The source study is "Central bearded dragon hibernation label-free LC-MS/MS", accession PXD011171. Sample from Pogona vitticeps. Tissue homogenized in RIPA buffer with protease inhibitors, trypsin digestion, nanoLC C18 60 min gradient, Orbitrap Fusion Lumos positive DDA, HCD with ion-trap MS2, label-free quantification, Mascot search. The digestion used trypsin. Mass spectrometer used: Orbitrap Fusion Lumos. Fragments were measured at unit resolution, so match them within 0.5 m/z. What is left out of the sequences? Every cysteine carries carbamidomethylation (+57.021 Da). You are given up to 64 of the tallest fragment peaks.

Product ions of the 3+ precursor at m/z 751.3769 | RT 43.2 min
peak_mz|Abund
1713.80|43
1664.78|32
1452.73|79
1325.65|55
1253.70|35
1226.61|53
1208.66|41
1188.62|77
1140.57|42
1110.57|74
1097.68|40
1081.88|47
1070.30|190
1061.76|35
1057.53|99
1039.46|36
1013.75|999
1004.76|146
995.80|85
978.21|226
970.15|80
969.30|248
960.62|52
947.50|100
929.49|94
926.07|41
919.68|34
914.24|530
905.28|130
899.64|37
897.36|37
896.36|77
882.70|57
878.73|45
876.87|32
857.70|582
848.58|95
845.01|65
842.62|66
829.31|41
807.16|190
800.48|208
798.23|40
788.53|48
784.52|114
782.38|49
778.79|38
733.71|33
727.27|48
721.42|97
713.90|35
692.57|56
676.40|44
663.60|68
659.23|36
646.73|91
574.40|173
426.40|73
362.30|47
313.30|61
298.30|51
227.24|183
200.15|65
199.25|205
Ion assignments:
- 1013.75: y18^2+
- 857.70: y15^2+
- 914.24: y16^2+
- 969.30: y17-H2O^2+
- 978.21: y17^2+
- 800.48: y7
- 199.25: a2
- 1070.30: y19^2+
- 807.16: y14^2+
- 227.24: b2
- 574.40: y5
- 1004.76: y18-H2O^2+
- 1057.53: y9
- 848.58: y15-H2O^2+
- 929.49: y8
- 646.73: y17-H2O^3+ or y17-NH3^3+
- 1452.73: b13
- 1188.62: y10
- 426.40: b4
- 663.60: y11^2+
- 1325.65: y11
- 298.30: b3
- 782.38: y7-H2O
- 362.30: y3
- 1713.80: y15
- 1039.46: y9-H2O
Ranked matches:
- ILAQITGTEHMKEPEPDNTK	0.99
Modified residues: none
Elemental formula: C96H158N26O34S
Monoisotopic mass: 2251.1154 Da
Intensity explained: 70%
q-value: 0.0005
Protein's organism: Pogona vitticeps
Order not shown by the fragments: G7-E9, P14-E15, P16-D17, N18-K20